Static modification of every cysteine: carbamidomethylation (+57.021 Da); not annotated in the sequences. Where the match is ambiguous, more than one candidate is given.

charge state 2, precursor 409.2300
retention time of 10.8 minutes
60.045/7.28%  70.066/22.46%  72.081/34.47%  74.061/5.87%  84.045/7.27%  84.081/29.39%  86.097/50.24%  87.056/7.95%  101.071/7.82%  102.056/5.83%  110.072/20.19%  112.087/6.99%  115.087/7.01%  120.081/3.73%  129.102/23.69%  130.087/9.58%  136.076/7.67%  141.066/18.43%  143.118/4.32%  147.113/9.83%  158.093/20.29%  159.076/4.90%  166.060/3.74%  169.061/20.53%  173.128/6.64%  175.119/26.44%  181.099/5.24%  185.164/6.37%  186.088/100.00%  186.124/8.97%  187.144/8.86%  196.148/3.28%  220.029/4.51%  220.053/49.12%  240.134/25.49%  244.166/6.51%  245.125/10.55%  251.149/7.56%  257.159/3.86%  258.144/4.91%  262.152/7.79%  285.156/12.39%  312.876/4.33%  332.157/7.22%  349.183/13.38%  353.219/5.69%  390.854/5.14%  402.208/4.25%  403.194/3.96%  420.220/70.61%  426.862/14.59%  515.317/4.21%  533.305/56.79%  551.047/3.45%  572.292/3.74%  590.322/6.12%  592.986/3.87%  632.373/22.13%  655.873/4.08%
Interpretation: ANVLASSR (high)
Elemental formula: C33H60N12O12
Calculated mass: 816.4454 Da
Mass error: +0.1 ppm
Explained intensity: 59%
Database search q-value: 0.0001
Source protein: 3-isopropylmalate dehydrogenase (LEU2, P04173)
Residues: 193-200
Organism: Saccharomyces cerevisiae
Observed mass: 816.445 Da
Stretches of unproven order: A1-N2
What each peak is: 175.119 y1, 262.152 y2, 349.183 y3, 420.220 y4, 533.305 y5, 632.373 y6, 186.088 b2, 285.156 b3, 245.125 y2-NH3, 332.157 y3-NH3, 402.208 y4-H2O, 403.194 y4-NH3, 169.061 b2-NH3, 158.093 a2, 257.159 a3, 141.066 internal AS-H2O, 159.076 internal AS, 60.045 immonium S, 72.081 immonium V, 86.097 immonium L/I, 87.056 immonium N, 112.087 immonium R-NH3

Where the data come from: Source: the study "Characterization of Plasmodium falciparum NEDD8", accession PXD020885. Biological source: Saccharomyces cerevisiae. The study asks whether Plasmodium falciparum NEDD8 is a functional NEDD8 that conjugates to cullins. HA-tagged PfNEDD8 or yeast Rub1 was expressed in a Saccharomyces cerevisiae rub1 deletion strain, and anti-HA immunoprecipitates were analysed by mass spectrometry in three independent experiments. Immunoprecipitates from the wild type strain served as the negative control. Recorded for this sample: strain: BY4741; material: anti-HA immunoprecipitate of cell lysate; genotype: rub1 deletion expressing HA-tagged P. falciparum NEDD8; treatment: anti-HA immunoprecipitation; medium: YPD; extract: in-gel tryptic digest. The digestion used trypsin. Fragmentation: HCD; instrument: Q Exactive HF.